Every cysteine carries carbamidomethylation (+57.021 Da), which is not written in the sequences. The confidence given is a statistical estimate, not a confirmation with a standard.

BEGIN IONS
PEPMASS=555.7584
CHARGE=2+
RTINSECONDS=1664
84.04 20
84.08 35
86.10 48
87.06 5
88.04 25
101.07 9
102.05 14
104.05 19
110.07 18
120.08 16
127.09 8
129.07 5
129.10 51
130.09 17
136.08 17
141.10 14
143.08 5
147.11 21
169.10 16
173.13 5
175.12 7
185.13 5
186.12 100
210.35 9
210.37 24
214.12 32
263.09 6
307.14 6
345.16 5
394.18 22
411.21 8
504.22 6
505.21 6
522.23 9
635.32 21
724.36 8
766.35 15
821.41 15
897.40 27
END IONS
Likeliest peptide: NVMMIQSCK, 99%
Monoisotopic mass: 1109.5032 Da; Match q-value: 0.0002; From protein: CCN family member 1 (CCN1, O00622); Neutral mass: 1109.502 Da
Fragment ions:
a2	186.12
y1-H2O	129.10
L/I immonium	86.10
K-NH3 immonium	84.08
b2	214.12
y7	897.40
y3	394.18
y1	147.11
y5	635.32
Q-NH3 immonium	84.04
M immonium	104.05
y1-NH3	130.09
y6	766.35
y4	522.23
Q immonium	101.07
y4-NH3	505.21
y4-H2O	504.22
int. MM	263.09
y2	307.14
b3	345.16
a1	87.06

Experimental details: Biological source: Homo sapiens. The sample: material: aortic valve leaflet; extract: 4 M guanidine hydrochloride extract (core matrisome), deglycosylated. The sample was digested using trypsin. MS instrument: Q Exactive HF | fragmentation: HCD.